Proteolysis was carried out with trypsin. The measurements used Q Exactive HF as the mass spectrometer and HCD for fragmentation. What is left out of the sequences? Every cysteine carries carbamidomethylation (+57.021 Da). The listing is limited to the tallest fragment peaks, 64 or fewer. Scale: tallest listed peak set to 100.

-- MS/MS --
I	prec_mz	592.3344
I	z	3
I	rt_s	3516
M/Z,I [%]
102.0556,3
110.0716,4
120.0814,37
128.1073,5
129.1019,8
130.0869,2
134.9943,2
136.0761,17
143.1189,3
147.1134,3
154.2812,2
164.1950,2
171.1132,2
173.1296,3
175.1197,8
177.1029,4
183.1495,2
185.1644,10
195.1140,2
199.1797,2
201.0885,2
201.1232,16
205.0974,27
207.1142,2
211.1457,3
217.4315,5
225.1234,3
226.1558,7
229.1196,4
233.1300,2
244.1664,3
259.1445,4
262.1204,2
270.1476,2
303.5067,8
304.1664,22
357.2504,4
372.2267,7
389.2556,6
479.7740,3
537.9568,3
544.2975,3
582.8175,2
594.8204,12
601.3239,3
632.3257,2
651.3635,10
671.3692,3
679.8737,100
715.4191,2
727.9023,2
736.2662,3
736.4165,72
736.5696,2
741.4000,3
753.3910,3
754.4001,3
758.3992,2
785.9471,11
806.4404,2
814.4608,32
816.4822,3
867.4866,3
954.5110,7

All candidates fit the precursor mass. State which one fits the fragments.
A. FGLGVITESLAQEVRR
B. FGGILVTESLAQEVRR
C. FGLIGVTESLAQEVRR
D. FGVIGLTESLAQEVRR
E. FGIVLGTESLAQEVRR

Option D. The b and y ions that match come to 8 for A, 8 for B, 7 for C, 11 for D and 8 for E.

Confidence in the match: 0.99
Annotated peaks: 679.8737 y12^2 | 736.4165 y13^2 | 120.0814 immonium F | 814.4608 y15^2 | 205.0974 b2 | 304.1664 b3 | 201.1232 int SL | 594.8204 y10^2 | 785.9471 y14^2 | 651.3635 y11^2 | 175.1197 y1 | 177.1029 a2 | 229.1196 int EV | 479.7740 y8^2 | 173.1296 int SL-CO | 741.4000 y6-NH3 | 102.0556 immonium E | 544.2975 y9^2 | 143.1189 int IG-CO | 727.9023 y13-NH3^2 | 171.1132 int IG